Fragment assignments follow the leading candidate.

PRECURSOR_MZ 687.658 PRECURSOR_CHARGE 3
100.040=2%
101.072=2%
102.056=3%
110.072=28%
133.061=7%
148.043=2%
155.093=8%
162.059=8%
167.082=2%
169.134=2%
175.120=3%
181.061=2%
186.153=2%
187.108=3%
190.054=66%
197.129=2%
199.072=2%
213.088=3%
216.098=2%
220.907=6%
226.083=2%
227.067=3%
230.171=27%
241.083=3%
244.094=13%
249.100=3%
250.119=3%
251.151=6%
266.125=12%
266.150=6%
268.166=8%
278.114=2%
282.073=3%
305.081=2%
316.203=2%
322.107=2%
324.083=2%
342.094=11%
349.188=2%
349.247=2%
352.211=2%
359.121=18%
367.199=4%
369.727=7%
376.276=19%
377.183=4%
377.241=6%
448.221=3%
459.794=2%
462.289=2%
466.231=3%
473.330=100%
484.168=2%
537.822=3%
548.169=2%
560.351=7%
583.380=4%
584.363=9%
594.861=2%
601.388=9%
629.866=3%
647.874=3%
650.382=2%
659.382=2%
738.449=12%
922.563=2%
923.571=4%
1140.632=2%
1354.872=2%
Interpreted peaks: 473.330 = y2, 190.054 = b1, 110.072 = imm(H), 230.171 = intact tag, 376.276 = y1, 359.121 = int. DQD, 244.094 = int. DQ, 738.449 = y4, 266.125 = int. HQ, 601.388 = y3, 584.363 = y3-17, 268.166 = int. PVA, 162.059 = a1, 369.727 = y4^2, 251.151 = int. IH, 583.380 = y3-18, 241.083 = b2-64, 102.056 = imm(E), 101.072 = imm(Q), 169.134 = int. PV-28, 922.563 = y6, 548.169 = b4, 484.168 = b4-64, 305.081 = b2, 216.098 = int. DQ-28, 197.129 = int. PV
Top candidate: (+42.01)-M(+15.99)DQDVES(+79.97)PVAIHQPK(+229.16)
Match probability: 99%
Modifications: acetylation on the N-terminus, oxidation on M1, phosphorylation on S7 and a TMT 6/10/11-plex tag on K15
Calculated monoisotopic mass: 2059.9489 Da
Intensity explained: 72%
Bond coverage: 8 of 14
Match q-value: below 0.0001
From protein: G protein-activated inward rectifier potassium channel 2 (Kcnj6, P48542)
Protein positions: 19-33
Organism: Mus musculus

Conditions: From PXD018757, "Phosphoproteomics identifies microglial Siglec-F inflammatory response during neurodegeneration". The sample comes from Mus musculus. Conditions of this sample: method: TMT labelled, phosphopeptide enrichment, LC-MS/MS. Proteolytic enzyme: trypsin. MS2 fragmentation method: HCD.